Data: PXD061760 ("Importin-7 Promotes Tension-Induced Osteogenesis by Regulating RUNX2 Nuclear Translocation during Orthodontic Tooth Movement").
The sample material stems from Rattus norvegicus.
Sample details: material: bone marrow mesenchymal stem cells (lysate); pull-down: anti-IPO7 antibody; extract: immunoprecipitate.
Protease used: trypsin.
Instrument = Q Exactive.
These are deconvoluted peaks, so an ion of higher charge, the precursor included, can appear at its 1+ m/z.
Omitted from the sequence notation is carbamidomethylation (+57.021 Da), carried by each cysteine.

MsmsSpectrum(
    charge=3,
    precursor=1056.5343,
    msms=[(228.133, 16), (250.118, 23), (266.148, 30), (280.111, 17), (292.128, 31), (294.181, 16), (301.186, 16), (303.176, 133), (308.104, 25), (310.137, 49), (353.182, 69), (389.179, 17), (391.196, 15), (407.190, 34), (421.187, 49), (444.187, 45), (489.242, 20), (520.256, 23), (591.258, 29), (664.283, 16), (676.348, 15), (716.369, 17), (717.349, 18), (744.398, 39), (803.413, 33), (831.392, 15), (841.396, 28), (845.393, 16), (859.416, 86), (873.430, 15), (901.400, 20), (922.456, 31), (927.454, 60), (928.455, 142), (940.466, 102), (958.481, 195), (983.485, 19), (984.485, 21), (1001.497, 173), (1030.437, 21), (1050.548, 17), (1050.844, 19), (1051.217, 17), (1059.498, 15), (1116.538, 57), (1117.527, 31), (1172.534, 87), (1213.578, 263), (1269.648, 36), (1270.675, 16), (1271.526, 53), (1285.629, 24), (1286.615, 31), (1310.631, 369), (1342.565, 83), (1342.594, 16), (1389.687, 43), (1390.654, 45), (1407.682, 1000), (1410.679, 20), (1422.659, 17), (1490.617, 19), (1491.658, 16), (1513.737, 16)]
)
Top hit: VLGGSSSEAAVPSVCFLVPPPN[+0.9840]QEAQEAVAR
Match confidence: 0.90
Molecular formula: C137H219N37O47S; Error: +6.5 ppm; Explained intensity: 66%; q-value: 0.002; Precursor neutral mass: 3166.581 Da; Order taken from the database: V1-A10, P12-V18, P21-N22, Q23-E24, A25-R31
Peak labels:
228.133 → int(LGG)
280.111 → int(CF-CO)
294.181 → int(VPP)
308.104 → int(CF)
310.137 → int(PPN[+0.9840])
407.190 → int(PPPN[+0.9840])
421.187 → int(CFL)
444.187 → int(PSVC)
520.256 → int(VCFL)
591.258 → int(PSVCF)
744.398 → y7
841.396 → b10-H2O
859.416 → b10
940.466 → b11-H2O
958.481 → b11
983.485 → y9-H2O
984.485 → y9-H2O 13C
1001.497 → y9
1050.844 → prec-NH3^3
1213.578 → y11
1310.631 → y12
1390.654 → y13-NH3
1407.682 → y13